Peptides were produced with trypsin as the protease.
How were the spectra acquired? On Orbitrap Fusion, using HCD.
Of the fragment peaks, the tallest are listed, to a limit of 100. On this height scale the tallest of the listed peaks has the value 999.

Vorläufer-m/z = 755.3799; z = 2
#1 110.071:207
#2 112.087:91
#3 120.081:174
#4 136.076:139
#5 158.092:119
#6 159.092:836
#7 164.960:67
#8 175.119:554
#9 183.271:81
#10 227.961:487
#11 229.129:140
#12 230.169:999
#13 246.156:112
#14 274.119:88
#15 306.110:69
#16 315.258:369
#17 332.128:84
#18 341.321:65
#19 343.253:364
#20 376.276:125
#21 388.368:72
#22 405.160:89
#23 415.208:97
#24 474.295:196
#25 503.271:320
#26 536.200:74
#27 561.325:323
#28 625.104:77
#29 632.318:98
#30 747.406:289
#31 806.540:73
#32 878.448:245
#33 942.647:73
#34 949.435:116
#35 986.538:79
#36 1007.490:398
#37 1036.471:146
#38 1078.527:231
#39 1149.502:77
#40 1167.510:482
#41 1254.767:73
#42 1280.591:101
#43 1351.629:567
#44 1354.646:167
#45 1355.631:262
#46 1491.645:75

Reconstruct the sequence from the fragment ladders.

Taking the precursor at m/z 755.3799 with its charge of 2+, we get a neutral mass of 1508.745 Da.

For the y series, read from the C-terminus and start from water plus a proton (19.018):
y1 175.119: +156.101 = R
y2 246.156: +71.037 = A
y4 503.271: +257.115 = possibly A + W, or E + Q
y5 632.318: +129.047 = a gap consistent with E
y7 949.435: +317.117 = possibly M + W
y8 1036.471: +87.036 = S
y9 1167.510: +131.039 = M
Whole peptide (MH+) minus the last y ion: 342.24 = L/I with the terminal +229.16

b ladder as read from the N-terminus, with a proton (1.007) as the base:
b1 343.253: +342.246 = L/I with the terminal +229.16
b2 474.295: +131.042 = M
b3 561.325: +87.030 = S
b4 747.406: +186.081 = W
b5 878.448: +131.042 = M
b6 1007.490: +129.042 = a gap consistent with E
b7 1078.527: +71.037 = A
Spacing between the final b ion and MH+ minus water: 413.21 = residues not identified by this step

b 1078.527 plus y 246.156 differs from the neutral mass plus two protons by 186.08 = W

So far the sequence reads [TMT6plex]-LMSWM<gap 129.042>AWAR, with masses in place of the unread parts. Each L may be isoleucine.

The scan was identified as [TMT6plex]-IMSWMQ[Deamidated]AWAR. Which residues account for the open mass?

- Q[Deamidated]: calculated 129.043, observed 129.042
The whole peptide comes to 1508.747 Da, against 1508.745 measured.

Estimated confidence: 99%
Labelled peaks: 175.119 = y1 +R | 246.156 = y2 +A | 503.271 = y4 +AW | 632.318 = y5 +Q[Deamidated] | 949.435 = y7 +WM | 1036.471 = y8 +S | 1167.510 = y9 +M | 343.253 = b1 +[TMT6plex]-I | 474.295 = b2 +M | 561.325 = b3 +S | 747.406 = b4 +W | 878.448 = b5 +M | 1007.490 = b6 +Q[Deamidated] | 1078.527 = b7 +A | 158.092 = y1-17 | 229.129 = y2-17 | 415.208 = y3-17 | 1149.502 = y9-18 | 315.258 = a1 | 274.119 = SW internal | 332.128 = MQ[Deamidated]A internal | 405.160 = MSW internal | 536.200 = MSWM internal | 112.087 = R-17 immonium | 159.092 = W immonium | 230.169 = cleaved tag